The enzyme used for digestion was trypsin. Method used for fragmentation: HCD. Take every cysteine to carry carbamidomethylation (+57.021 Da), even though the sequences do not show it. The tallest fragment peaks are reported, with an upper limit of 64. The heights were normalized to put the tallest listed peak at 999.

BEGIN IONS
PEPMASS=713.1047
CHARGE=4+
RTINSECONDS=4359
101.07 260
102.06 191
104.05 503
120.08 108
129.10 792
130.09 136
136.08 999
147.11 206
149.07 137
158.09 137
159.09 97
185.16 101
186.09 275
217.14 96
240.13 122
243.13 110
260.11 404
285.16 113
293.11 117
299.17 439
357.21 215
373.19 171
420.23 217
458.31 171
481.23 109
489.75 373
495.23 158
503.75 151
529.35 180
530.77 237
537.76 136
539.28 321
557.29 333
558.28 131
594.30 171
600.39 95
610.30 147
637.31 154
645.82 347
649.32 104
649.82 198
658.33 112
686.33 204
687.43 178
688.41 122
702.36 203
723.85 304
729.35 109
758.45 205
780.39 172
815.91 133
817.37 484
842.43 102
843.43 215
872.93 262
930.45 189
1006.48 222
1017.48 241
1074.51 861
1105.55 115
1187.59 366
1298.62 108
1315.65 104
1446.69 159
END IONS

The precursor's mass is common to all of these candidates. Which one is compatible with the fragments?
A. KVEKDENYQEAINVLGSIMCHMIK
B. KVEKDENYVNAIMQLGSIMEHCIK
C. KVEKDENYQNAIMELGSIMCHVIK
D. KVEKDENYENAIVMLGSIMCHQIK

KVEKDENYVNAIMQLGSIMEHCIK (B).

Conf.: secure
Fragment assignments:
101.07,Q immonium
102.06,E immonium
104.05,M immonium
129.10,y1-H2O
130.09,y1-NH3
136.08,Y immonium
147.11,y1
158.09,internal NA-CO
186.09,internal NA
260.11,internal MQ
285.16,internal VNA
299.17,internal NAI
357.21,b3
373.19,internal IMQ
420.23,y3
495.23,b8-NH3 2+
503.75,b8 2+
537.76,y9 2+
557.29,y4
594.30,y10 2+
610.30,b10 2+
637.31,b11-NH3 2+
645.82,b11 2+
649.32,y11-H2O 2+
649.82,y11-NH3 2+
658.33,y11 2+
686.33,y5
702.36,b12 2+
723.85,y12 2+
780.39,y13 2+
815.91,y14 2+
817.37,y6
843.43,b7
872.93,y15 2+
930.45,y7
1006.48,b8
1017.48,y8
1074.51,y9
1105.55,b9
1187.59,y10
1298.62,y11-NH3
1315.65,y11
1446.69,y12